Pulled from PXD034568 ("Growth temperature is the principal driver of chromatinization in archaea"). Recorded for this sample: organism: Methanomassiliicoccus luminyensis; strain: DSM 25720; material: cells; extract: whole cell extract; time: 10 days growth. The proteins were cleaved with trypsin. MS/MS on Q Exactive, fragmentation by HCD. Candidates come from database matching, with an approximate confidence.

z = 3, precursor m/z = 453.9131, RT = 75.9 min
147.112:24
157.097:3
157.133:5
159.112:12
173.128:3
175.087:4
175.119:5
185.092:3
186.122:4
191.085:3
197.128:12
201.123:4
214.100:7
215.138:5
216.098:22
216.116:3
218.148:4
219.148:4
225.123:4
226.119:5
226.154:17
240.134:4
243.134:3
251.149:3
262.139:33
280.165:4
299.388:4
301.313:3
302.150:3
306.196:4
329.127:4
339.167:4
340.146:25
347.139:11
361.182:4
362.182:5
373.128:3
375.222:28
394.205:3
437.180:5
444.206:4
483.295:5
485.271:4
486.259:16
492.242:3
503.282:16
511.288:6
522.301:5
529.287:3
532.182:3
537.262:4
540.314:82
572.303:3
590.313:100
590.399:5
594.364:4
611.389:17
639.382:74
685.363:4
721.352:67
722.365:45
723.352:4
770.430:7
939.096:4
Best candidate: KPSIGGVMSQLDK (0.99)
Calculated mass: 1358.7228 Da
Share of listed intensity explained: 71%
Bond coverage: 10 of 12
Measured neutral mass: 1358.717 Da
Cleavage: one end was not made by the enzyme
Fragment annotation:
147.11: y1
262.14: y2
375.22: y3
503.28: y4
590.31: y5
721.35: y6
361.18: y6++
226.15: b2
157.10: b3++
483.30: b5
540.31: b6
639.38: b7
770.43: b8
485.27: y4-H2O
486.26: y4-NH3
572.30: y5-H2O
522.30: b6-H2O
611.39: a7
173.13: SI-CO internal
185.09: PS internal
201.12: SI internal
216.10: SQ internal
329.13: MSQ-H2O internal
347.14: MSQ internal
444.21: SQLD internal
511.29: PSIGGV internal